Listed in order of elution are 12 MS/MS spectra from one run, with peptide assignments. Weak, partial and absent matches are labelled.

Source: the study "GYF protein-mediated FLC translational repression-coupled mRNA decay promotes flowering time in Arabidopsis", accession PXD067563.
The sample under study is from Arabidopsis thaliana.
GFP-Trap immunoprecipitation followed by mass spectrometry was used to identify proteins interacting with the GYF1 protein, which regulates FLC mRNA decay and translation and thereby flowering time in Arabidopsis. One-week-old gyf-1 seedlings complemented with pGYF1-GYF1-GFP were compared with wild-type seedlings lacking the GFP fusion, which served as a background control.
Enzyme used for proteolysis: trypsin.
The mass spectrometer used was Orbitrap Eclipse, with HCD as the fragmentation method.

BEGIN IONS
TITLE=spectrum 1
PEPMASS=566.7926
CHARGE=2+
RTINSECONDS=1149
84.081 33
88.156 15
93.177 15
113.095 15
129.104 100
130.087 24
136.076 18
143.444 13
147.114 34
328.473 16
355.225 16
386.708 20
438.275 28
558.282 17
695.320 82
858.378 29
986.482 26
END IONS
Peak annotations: y1 +K (147.114) | y3 +YK (438.275) | b5 (695.320) | b6 +Y (858.378) | b7 +K (986.482) | y1-H2O (129.104) | y1-NH3 (130.087) | precursor-NH3++ (558.282) | imm(K-NH3) (84.081) | imm(Y) (136.076)
Hits:
* RFFEDYKK [90%]

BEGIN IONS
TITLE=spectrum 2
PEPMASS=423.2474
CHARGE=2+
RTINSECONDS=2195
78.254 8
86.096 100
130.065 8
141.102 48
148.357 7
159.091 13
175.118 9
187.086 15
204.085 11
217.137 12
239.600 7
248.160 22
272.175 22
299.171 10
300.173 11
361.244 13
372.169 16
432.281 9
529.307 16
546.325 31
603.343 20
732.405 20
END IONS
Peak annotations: y2 +TK (248.160) | y3 +L (361.244) | y4 +A (432.281) | y5 +N (546.325) | y6 +W (732.405) | b2 +LW (300.173) | a2 (272.175) | int(NAL) (299.171) | int(WNA) (372.169) | imm(L/I) (86.096) | imm(W) (159.091)
Hits:
* LWNALTK [99%]

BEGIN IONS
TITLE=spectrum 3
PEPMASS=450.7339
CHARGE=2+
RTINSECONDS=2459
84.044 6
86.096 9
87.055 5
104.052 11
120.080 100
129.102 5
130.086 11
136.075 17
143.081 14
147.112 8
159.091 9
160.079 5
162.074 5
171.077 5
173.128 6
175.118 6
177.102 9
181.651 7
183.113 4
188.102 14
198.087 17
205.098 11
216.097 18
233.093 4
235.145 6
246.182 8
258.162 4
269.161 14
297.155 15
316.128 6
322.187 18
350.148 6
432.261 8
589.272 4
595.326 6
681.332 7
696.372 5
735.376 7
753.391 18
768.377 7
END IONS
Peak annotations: y1 +K (147.112) | y2 +V (246.182) | y3 +W (432.261) | y4 +Y (595.326) | y5 +T (696.372) | y6 +G (753.391) | b2 +FG (205.098) | y1-H2O (129.102) | y1-NH3 (130.086) | y6-H2O (735.376) | a2 (177.102) | int(YW) (350.148) | imm(F) (120.080) | imm(Y) (136.075) | imm(W) (159.091)
Hits:
* FGTYWVK [99%]

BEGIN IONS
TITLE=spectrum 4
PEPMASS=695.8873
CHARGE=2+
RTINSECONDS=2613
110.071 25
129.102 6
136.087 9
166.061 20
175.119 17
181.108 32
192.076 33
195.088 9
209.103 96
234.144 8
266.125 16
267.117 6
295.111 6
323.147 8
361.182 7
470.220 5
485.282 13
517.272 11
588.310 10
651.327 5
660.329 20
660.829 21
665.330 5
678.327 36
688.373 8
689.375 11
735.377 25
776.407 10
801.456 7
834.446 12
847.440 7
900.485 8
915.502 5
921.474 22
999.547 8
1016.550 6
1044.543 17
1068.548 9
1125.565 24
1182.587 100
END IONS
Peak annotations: y2 +SK (234.144) | b6 (688.373) | b7 +I (801.456) | b8 +N (915.502) | b9 +E (1044.543) | y1-H2O (129.102) | a9 (1016.550)
Hits:
* RPSSLFINELSK [90%]

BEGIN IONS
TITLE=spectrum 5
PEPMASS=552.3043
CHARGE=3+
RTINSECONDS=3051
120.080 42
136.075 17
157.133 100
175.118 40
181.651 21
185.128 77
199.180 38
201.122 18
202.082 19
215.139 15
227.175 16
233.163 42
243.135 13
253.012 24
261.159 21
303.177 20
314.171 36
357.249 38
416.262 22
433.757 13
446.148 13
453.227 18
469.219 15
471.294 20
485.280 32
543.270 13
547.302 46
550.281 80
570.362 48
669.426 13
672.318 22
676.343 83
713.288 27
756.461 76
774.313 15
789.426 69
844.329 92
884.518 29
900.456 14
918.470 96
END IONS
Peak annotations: y3 +PIK (357.249) | y4 +N (471.294) | y5 +V (570.362) | y6 +V (669.426) | y7 +S (756.461) | y8 +Q (884.518) | b2 +II (227.175) | b6 (672.318) | y8-H2O++ (433.757) | a2 (199.180) | int(NSDE) (446.148)
Hits:
* IINSDEVQSVVNPIK [99%]

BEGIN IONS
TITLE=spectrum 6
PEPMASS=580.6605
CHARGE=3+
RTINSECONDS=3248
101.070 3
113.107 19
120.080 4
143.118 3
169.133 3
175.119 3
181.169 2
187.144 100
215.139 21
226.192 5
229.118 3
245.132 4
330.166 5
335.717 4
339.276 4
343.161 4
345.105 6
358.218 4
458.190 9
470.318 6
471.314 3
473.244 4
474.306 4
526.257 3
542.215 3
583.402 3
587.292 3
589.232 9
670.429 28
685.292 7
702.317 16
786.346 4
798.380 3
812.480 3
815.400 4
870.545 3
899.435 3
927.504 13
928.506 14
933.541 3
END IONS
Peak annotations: y1 +R (175.119) | y4 +SVL (474.306) | y6 +PV (670.429) | y6++ (335.717) | y8 +TV (870.545) | imm(Q) (101.070)
Hits:
* LAGQDANVTTVPVSVLR [90%]

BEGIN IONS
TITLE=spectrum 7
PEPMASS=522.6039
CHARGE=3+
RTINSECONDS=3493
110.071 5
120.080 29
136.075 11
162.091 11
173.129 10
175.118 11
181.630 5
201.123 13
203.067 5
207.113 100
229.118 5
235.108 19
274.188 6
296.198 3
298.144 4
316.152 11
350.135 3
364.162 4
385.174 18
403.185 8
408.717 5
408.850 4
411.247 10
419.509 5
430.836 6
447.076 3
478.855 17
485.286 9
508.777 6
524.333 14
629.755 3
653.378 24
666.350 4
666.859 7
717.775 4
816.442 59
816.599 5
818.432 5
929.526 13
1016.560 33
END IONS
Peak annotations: y1 +R (175.118) | y2 +V (274.188) | y3 +H (411.247) | y4 +L (524.333) | y5 +E (653.378) | y6 +Y (816.442) | y6++ (408.717) | y7 +I (929.526) | y8 +S (1016.560) | y8++ (508.777) | y11++ +SDI (666.350) | b2 +SF (235.108) | a2 (207.113) | int(IS-CO) (173.129) | int(IS) (201.123) | int(SD) (203.067) | int(DI) (229.118) | int(SDI) (316.152) | int(FSD) (350.135) | int(SDIS) (403.185) | imm(H) (110.071) | imm(F) (120.080) | imm(Y) (136.075)
Hits:
* SFSDISIYELHVR [99%]

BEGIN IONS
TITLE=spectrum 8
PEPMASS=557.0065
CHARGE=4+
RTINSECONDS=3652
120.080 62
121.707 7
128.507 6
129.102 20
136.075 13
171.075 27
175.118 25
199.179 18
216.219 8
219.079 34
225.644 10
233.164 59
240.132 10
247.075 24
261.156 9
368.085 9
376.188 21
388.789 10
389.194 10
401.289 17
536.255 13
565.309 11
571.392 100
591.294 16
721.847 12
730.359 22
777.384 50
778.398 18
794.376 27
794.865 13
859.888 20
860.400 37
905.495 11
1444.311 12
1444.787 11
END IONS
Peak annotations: y1 +R (175.118) | y3++ +FK (225.644) | y4 +D (565.309) | y6 +PD (777.384) | y6++ (389.194) | y7 +K (905.495) | y9++ +FE (591.294) | y12++ +ENY (794.376) | y13++ +M (859.888) | b2 +FI (261.156) | b3 +D (376.188) | a2 (233.164) | int(DM-CO) (219.079) | int(DM) (247.075) | imm(F) (120.080) | imm(Y) (136.075)
Hits:
* FIDMMENYFEKPDDFKR [99%]

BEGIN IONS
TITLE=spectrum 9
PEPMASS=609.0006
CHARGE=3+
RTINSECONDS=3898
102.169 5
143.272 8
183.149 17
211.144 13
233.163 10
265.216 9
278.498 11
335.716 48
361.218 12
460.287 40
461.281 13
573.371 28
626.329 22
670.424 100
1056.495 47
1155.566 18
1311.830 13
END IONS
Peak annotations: y3 +VSR (361.218) | y4 +V (460.287) | y5 +L (573.371) | y6 +P (670.424) | y6++ (335.716) | b5 (626.329) | b9 (1056.495) | b10 +V (1155.566) | a2 (233.163) | int(PL-CO) (183.149) | int(PL) (211.144)
Hits:
* FIDHILSDDVPLVVSR [90%]

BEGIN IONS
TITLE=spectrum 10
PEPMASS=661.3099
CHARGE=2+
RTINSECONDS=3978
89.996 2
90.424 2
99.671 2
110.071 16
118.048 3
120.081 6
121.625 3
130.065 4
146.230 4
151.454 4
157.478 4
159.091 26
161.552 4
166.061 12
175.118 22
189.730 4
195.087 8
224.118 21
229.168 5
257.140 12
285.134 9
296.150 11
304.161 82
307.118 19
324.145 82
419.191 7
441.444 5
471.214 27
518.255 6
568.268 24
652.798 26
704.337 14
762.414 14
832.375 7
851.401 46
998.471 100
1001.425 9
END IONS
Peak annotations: y1 +R (175.118) | y2 +E (304.161) | y3 +D (419.191) | y4 +V (518.255) | y5 +W (704.337) | y6 +F (851.401) | y7 +F (998.471) | y8++ +H (568.268) | b2 +WH (324.145) | b3 +F (471.214) | a2 (296.150) | precursor-NH3++ (652.798) | int(HF-CO) (257.140) | int(HF) (285.134) | imm(H) (110.071) | imm(F) (120.081) | imm(W) (159.091)
Hits:
* WHFFWVDER [99%]

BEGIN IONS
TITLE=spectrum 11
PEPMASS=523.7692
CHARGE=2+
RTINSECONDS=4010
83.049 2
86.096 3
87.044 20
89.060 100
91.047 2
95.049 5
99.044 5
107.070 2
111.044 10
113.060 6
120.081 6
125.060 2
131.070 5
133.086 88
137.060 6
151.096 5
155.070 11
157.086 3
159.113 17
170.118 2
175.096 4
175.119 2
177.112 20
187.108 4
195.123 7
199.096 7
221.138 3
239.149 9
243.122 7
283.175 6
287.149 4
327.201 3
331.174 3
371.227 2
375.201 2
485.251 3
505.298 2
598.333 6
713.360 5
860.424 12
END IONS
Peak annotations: y1 +R (175.119) | y3 +YF (485.251) | y4 +L (598.333) | y5 +D (713.360) | y6 +F (860.424) | b2 +SV (187.108) | a2 (159.113) | imm(L/I) (86.096) | imm(F) (120.081)
Hits:
* SVFDLYFR [90%]

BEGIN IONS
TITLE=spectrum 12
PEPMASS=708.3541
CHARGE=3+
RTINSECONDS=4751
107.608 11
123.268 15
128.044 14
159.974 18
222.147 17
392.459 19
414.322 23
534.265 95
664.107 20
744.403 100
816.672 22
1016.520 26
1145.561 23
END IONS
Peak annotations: y4 (534.265) | y6 +PL (744.403) | y9 +SGQ (1016.520) | y10 +E (1145.561)
Hits:
* ISLGEFSLMESGQPLPFDR [60%]